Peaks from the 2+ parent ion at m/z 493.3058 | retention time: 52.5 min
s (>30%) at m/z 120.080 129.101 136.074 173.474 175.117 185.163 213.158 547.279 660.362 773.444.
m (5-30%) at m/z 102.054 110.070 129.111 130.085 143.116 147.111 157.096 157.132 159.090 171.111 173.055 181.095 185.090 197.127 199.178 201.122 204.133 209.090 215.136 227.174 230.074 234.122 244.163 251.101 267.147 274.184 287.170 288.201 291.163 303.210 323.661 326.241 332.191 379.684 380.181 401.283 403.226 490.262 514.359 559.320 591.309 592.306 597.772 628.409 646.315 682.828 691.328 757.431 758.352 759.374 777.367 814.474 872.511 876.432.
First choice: LVLLGSAGAGK
P(correct): 0.99
Runners-up: nothing close
PTMs: none
Molecular formula: C44H80N12O13
Theoretical neutral mass: 984.5968 Da
Cleavages seen: 9 of 10
Observed mass: 984.597 Da
Order not shown by the fragments: G8-A9
Annotated peaks:
- 129.101: y1-H2O+
- 130.085: y1-NH3+
- 147.111: y1+
- 185.163: a2+
- 204.133: y2+
- 213.158: b2+
- 326.241: b3+
- 332.191: y4+
- 403.226: y5+
- 490.262: y6+
- 547.279: y7+
- 660.362: y8+
- 773.444: y9+
- 872.511: y10+

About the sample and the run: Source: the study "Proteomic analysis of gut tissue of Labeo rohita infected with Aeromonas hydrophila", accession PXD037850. The sample analysed here came from Labeo rohita. Recorded for this sample: material: intestine tissue; treatment: vehicle (PBS injection); time: 48 hours post infection. Digestion was done with trypsin. The instrument was Orbitrap Fusion, and the fragmentation method was HCD.